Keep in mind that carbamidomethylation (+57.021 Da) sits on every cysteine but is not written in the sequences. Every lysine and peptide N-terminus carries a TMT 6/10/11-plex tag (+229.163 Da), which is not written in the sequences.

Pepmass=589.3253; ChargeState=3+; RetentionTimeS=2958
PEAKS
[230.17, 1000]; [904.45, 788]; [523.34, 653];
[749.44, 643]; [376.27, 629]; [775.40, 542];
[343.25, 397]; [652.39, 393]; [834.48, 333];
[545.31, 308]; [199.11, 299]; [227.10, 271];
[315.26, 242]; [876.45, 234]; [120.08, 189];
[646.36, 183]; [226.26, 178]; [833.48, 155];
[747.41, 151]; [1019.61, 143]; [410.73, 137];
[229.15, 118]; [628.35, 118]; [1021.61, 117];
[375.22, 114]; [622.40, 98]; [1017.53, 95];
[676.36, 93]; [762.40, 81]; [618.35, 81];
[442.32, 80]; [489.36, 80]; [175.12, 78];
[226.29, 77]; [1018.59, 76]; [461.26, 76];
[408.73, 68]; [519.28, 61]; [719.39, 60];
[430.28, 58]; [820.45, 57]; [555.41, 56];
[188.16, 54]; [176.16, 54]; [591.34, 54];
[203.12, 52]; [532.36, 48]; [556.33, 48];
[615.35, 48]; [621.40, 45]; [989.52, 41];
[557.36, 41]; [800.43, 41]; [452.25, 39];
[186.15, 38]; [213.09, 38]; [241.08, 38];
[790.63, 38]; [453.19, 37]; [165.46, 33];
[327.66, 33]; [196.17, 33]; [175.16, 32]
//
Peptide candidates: {"ISDTEELPEFK": 0.99}
Chemical formula: C74[13C]8H130N14[15N]2O26
Bond coverage: 10 of 10
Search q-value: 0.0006
Protein: Phosphorylase b kinase regulatory subunit beta (PHKB, Q93100)
Residues: 673-683
Species: Homo sapiens
Order taken from the database: none
What each peak is:
230.17  tag ion
904.45  b(6)
523.34  y(2)
749.44  y(4)
376.27  y(1)
775.40  b(5)
343.25  b(1)
652.39  y(3)
545.31  b(3)
199.11  int. PE-CO
227.10  int. PE
315.26  a(1)
876.45  a(6)
120.08  immonium F
646.36  b(4)
747.41  a(5)
628.35  b(4)-H2O
375.22  y(4)++
1017.53  b(7)
430.28  b(2)

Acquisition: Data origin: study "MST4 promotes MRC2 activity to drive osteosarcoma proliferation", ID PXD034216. The sample material stems from Homo sapiens. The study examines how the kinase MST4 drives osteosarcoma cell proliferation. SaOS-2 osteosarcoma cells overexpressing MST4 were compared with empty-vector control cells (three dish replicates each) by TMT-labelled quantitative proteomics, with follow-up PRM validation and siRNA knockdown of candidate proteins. The sample: strain: SaOS-2; material: osteosarcoma cells; tmt mix: MST4 overexpression and empty vector control, three replicates each. Protease: trypsin. MS instrument: Orbitrap Fusion | fragmentation: HCD.